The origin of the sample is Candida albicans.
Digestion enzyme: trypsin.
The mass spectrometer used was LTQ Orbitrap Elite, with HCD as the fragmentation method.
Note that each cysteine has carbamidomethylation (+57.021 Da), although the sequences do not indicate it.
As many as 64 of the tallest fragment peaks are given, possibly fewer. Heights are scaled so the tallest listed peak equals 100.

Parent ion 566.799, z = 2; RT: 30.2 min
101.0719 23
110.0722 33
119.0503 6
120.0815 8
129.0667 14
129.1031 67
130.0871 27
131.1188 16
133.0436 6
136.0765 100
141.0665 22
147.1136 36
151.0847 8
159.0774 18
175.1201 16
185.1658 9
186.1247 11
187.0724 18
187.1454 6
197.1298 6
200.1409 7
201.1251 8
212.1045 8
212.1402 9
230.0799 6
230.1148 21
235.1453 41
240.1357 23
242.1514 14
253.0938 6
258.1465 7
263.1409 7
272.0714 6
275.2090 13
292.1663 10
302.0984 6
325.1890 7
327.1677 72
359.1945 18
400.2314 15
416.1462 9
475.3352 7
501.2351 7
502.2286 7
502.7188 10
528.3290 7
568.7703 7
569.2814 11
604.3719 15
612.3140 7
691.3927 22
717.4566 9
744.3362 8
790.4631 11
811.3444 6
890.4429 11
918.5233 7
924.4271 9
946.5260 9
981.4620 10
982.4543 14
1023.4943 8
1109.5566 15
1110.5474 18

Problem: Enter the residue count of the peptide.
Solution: 10 residues.

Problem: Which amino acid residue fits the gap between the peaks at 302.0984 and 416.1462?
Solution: A gap of 114.0478 fits asparagine (N), residue mass 114.0429.

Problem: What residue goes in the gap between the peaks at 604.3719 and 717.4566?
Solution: With a residue mass of 113.0841, leucine or isoleucine (L/I) matches the gap of 113.0847.

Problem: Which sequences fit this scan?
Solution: ADDNIESIKK
Assignment confidence: confident
Alternatives: -

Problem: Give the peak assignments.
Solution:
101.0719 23 ?
110.0722 33 ?
119.0503 6 ?
120.0815 8 ?
129.0667 14 ?
129.1031 67 y1-H2O
130.0871 27 y1-NH3
131.1188 16 ?
133.0436 6 ?
136.0765 100 ?
141.0665 22 ?
147.1136 36 y1
151.0847 8 ?
159.0774 18 a2
175.1201 16 ?
185.1658 9 ?
186.1247 11 ?
187.0724 18 b2
187.1454 6 ?
197.1298 6 ?
200.1409 7 ?
201.1251 8 ?
212.1045 8 ?
212.1402 9 ?
230.0799 6 ?
230.1148 21 ?
235.1453 41 ?
240.1357 23 ?
242.1514 14 ?
253.0938 6 ?
258.1465 7 ?
263.1409 7 ?
272.0714 6 ?
275.2090 13 y2
292.1663 10 ?
302.0984 6 b3
325.1890 7 ?
327.1677 72 ?
359.1945 18 ?
400.2314 15 ?
416.1462 9 b4
475.3352 7 ?
501.2351 7 ?
502.2286 7 ?
502.7188 10 ?
528.3290 7 ?
568.7703 7 ?
569.2814 11 ?
604.3719 15 y5
612.3140 7 ?
691.3927 22 ?
717.4566 9 y6
744.3362 8 ?
790.4631 11 ?
811.3444 6 ?
890.4429 11 ?
918.5233 7 ?
924.4271 9 ?
946.5260 9 y8
981.4620 10 ?
982.4543 14 ?
1023.4943 8 ?
1109.5566 15 ?
1110.5474 18 ?
Probably mixed in: LTQVYKPQR, 2+, precursor 566.83. Ions: y1 175.1201, y3 400.2314, y4 528.3290, y5 691.3927, y6 790.4631, y7 918.5233